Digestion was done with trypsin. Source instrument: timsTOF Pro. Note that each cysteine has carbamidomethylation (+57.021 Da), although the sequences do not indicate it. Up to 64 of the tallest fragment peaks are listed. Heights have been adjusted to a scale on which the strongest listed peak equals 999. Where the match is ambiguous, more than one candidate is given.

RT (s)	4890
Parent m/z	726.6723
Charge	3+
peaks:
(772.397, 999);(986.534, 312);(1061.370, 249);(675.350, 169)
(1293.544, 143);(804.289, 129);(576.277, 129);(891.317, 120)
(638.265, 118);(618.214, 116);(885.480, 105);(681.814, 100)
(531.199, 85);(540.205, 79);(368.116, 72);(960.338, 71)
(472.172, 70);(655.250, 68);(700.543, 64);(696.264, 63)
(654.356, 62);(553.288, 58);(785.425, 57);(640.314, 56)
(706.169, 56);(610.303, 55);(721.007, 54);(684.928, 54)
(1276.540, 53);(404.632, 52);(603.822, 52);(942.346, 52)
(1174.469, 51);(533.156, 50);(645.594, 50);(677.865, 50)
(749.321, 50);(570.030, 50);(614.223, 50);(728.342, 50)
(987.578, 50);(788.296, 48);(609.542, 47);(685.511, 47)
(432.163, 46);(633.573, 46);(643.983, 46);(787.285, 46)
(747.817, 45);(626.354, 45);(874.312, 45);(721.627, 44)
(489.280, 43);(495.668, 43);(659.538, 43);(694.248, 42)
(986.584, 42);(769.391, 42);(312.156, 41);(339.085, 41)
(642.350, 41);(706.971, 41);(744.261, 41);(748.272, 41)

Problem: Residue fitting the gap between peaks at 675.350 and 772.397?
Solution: Delta = 97.047; match: proline (P) (residue mass 97.053).

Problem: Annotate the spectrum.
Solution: 576.277 = y4; 675.350 = y5; 772.397 = y6; 885.480 = y7; 986.534 = y8; 368.116 = b3; 618.214 = b5; 804.289 = b6; 891.317 = b7; 540.205 = b9^2+; 1293.544 = b11; 960.338 = b8-H2O; 531.199 = b9-H2O^2+; 1174.469 = b10-H2O; 638.265 = b11-H2O^2+; 721.007 = precursor-NH3^3+; 312.156 = internal-PVD

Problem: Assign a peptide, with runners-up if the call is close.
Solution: DDHYSWSSTLTLPVDQWK
Assignment confidence: 0.99

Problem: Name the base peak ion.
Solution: m/z 772.397 is labelled y6, which refers to the last 6 residues (PVDQWK), charge 1+.

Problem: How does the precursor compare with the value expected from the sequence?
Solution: Against the calculated m/z of 726.6761, the error is -5.3 ppm.